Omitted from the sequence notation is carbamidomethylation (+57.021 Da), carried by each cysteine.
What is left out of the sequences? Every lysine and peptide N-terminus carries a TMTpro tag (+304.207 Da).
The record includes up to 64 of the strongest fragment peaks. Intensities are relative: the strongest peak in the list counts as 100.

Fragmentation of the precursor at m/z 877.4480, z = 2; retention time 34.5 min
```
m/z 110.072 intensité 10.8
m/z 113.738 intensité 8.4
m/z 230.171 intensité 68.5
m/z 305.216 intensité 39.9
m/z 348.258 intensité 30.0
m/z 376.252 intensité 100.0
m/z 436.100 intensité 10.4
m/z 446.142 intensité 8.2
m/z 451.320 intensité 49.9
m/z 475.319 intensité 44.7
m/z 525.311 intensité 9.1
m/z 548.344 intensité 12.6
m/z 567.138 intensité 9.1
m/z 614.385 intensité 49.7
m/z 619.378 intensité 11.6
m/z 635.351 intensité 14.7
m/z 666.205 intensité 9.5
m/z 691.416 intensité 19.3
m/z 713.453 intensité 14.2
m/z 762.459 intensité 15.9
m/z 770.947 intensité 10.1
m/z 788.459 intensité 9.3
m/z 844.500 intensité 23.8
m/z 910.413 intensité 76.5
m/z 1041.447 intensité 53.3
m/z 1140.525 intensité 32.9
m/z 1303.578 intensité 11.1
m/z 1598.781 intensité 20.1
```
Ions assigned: 376.25 b1, 910.41 b5, 1041.45 b6, 451.32 y1, 614.39 y2, 475.32 b2, 305.22 tag ion, 1140.53 b7, 348.26 a1, 844.50 y4, 635.35 b3, 713.45 y3, 1303.58 b8, 567.14 int CCDM
Best candidate: AVCCDMVYK
Match probability: 90%
Modifications: only the fixed ones; Chemical formula: C63[13C]14H126N14[15N]4O21S3; Monoisotopic mass: 1752.8858 Da; Precursor error: -2.5 ppm; Explained intensity: 71%; From protein: Protein piccolo (Pclo, Q9QYX7)

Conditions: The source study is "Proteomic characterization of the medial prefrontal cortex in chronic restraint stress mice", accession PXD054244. Sample species: Mus musculus. The sample: material: medial prefrontal cortex. Enzymatic digestion was performed using trypsin. The peptides were measured on Orbitrap Fusion Lumos.